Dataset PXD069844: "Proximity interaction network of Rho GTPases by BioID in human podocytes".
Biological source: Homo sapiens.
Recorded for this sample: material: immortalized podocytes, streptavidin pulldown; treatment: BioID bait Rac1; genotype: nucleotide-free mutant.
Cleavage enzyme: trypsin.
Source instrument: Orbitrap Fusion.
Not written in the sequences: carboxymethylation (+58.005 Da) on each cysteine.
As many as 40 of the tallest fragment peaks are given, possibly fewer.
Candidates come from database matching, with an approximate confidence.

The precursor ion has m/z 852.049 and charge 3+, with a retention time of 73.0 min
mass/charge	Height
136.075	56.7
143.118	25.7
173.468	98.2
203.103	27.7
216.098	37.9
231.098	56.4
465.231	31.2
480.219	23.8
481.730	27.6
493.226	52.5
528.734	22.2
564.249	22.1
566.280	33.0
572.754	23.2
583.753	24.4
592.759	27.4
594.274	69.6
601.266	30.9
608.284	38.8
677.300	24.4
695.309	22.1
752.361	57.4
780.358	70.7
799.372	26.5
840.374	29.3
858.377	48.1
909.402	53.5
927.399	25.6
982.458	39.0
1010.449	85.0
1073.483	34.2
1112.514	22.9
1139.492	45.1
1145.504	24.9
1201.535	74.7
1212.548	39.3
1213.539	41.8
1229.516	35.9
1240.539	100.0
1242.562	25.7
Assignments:
- 493.226: y5+
- 594.274: y6+
- 780.358: y7+
- 909.402: y8+
- 1010.449: y9+
- 1139.492: y10+
- 1240.539: y11+
- 677.300: y12++
- 480.219: b4+
- 608.284: b5+
- 695.309: b6+
- 858.377: b7+
- 1073.483: b9+
- 572.754: b10++
- 1201.535: b11+
- 601.266: b11++
- 840.374: b7-H2O+
- 927.399: b8-H2O+
- 564.249: b10-NH3++
- 592.759: b11-NH3++
- 203.103: internal TE-CO
- 216.098: internal QS
- 231.098: internal TE
- 136.075: Imm-Y
Best candidate: VEHNQSYSQAGITETEWTSGSS(fo)K
Conf.: 25%
Alternative assignments: VEHNQSYSQAGITETEWTS(fo)GSSK [25%]; VEHNQSYSQAGITETEWTSGS(fo)SK [25%]; VEHNQSYSQAGITETEWT(fo)SGSSK [10%]
Protein match: Lamina-associated polypeptide 2, isoforms beta/gamma (TMPO, P42167)
Position in protein: 217-239
Organism: Homo sapiens
Precursor neutral mass: 2553.125 Da